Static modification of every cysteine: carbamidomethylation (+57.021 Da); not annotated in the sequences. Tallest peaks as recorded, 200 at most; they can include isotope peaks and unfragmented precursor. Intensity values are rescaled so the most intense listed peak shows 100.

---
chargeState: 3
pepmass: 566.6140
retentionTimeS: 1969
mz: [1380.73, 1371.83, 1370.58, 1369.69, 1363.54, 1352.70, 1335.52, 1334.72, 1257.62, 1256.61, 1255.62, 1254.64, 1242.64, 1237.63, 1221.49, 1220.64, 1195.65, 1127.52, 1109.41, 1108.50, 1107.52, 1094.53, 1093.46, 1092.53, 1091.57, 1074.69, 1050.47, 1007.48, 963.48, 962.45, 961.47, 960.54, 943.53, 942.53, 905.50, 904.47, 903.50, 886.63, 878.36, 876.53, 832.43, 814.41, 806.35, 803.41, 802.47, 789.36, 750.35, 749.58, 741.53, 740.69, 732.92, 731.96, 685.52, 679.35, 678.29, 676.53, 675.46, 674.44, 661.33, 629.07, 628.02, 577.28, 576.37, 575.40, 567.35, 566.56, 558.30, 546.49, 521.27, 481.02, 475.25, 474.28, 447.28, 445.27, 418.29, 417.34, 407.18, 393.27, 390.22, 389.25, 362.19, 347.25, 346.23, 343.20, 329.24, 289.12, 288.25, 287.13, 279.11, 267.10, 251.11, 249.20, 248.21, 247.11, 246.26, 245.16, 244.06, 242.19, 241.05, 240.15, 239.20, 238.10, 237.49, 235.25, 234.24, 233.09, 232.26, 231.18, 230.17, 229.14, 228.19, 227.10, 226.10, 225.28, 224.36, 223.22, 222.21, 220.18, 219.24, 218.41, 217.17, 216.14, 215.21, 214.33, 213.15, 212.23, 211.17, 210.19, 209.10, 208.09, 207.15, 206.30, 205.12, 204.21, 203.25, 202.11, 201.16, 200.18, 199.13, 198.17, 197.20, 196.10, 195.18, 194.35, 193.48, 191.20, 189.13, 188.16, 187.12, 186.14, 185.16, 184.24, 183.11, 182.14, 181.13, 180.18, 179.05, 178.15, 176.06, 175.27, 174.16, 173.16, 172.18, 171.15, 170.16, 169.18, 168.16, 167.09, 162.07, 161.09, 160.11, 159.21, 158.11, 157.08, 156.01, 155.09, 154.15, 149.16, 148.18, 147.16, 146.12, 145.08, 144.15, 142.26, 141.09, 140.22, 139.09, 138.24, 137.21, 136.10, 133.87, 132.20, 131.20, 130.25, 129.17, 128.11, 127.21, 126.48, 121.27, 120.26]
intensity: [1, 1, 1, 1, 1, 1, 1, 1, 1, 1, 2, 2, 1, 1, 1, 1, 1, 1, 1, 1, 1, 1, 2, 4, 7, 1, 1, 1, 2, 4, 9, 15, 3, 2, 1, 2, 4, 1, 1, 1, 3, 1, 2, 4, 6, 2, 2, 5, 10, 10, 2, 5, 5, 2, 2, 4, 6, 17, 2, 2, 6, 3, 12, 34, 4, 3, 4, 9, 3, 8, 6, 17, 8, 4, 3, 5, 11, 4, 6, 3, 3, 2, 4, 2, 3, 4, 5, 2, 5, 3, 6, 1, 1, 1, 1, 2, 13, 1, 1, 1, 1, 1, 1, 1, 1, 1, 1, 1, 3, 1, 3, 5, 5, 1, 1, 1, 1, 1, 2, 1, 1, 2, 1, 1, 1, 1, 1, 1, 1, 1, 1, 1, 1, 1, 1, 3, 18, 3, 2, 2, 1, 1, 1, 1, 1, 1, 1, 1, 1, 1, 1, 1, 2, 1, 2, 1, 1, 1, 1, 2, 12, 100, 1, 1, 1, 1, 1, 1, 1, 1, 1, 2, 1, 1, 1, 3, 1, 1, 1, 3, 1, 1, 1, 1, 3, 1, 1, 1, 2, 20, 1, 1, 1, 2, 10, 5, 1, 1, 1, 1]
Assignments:
a2: 173.16
y5: 575.40
immonium Y: 136.10
b2: 201.16
y6: 674.44
y4: 474.28
y9: 960.54
y5 isotope: 576.37
y1-H2O: 129.17
y13-H2O++ or y13-NH3++: 740.69
y10++: 546.49
y9 isotope: 961.47
y9++: 481.02
y10: 1091.57
y4 isotope: 475.25
y6 isotope: 675.46
y7: 802.47
y11++: 628.02
y13++: 749.58
y12++: 685.52
y3: 417.34
y10 isotope: 1092.53
y8: 903.50
y5-NH3: 558.30
b3: 329.24
y9-NH3: 943.53
y1: 147.16
b2-H2O: 183.11
y8 isotope: 904.47
y9-H2O: 942.53
y11: 1254.64
Best match: TVQDYMGTQVTGNRK (almost certain, 99%)
Mods: none
Calculated monoisotopic mass: 1696.8203 Da
Precursor mass error: -0.1 ppm
Backbone bonds with an ion: 12 of 14
Observed mass: 1696.820 Da
Order taken from the database: T1-V2, N13-R14

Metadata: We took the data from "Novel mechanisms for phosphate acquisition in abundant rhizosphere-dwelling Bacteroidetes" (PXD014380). The sample originates from Flavobacterium sp. 316. Cultures in Minimal A medium (glucose) with 1.4 mM or 50 µM KH2PO4, harvested mid-exponential (~18 h); tryptic peptides, nanoLC reversed phase C18 (PepMap), Orbitrap Fusion, HCD with ion trap MS2, label-free quantification (MaxQuant). Conditions of this sample: strain: DSM2064 (UW101); treatment: phosphate replete; dose: 1.4 mM KH2PO4; medium: Minimal A medium with glucose. The peptides come from proteins digested with trypsin. The mass spectrometer used for acquisition was Orbitrap Fusion ETD. Fragments were measured at unit resolution, so match them within 0.5 m/z.